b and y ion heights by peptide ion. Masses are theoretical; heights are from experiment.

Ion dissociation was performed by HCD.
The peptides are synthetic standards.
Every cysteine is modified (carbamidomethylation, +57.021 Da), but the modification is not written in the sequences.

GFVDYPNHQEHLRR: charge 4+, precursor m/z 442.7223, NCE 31
175.119;8[y1] 205.097;14[b2] 291.185;2[y4 2+] 325.846;1[y7 3+] 363.860;2[y8 3+] 396.211;31[y9 3+]
419.736;4[y6 2+] 450.566;14[y10 3+] 488.265;14[y7 2+] 488.908;3[y11 3+] 521.931;3[y12 3+] 545.287;17[y8 2+]
581.363;2[y4] 593.813;100[y9 2+] 675.345;32[y10 2+] 732.858;29[y11 2+]

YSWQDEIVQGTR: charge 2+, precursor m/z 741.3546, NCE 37
175.119;21[y1] 251.103;9[b2] 276.167;5[y2] 333.188;35[y3] 437.182;2[b3] 461.247;42[y4]
560.315;62[y5] 565.241;1[b4] 673.399;45[y6] 680.267;1[b5] 802.442;58[y7] 917.469;100[y8]
1045.527;55[y9] 1231.607;14[y10] 1318.639;9[y11]

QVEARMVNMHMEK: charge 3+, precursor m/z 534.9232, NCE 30
147.113;29[y1] 228.134;7[b2] 272.631;6[y4 2+] 276.155;16[y2] 338.151;5[y5 2+] 357.177;2[b3]
395.173;6[y6 2+] 407.196;29[y3] 530.257;2[b9 2+] 544.255;19[y4] 588.278;7[y9 2+] 598.787;2[b10 2+]
623.796;38[y10 2+] 675.295;10[y5] 688.318;100[y11 2+] 728.828;9[b12 2+] 737.852;20[y12 2+] 789.338;18[y6]
814.424;2[b7] 888.407;2[y7]

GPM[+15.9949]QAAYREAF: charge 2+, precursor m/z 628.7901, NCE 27
155.081;14[b2] 166.086;15[y1] 237.123;7[y2] 302.117;18[b3] 430.175;21[b4] 446.211;7[b8 2+]
501.213;21[b5] 510.732;27[b9 2+] 522.267;27[y4] 546.251;44[b10 2+] 551.753;10[y9 2+] 572.250;10[b6]
600.279;33[y10 2+] 685.330;49[y5] 735.313;5[b7] 756.367;100[y6] 827.405;93[y7] 891.414;7[b8]
955.463;74[y8] 1020.457;7[b9] 1091.494;6[b10] 1102.499;26[y9]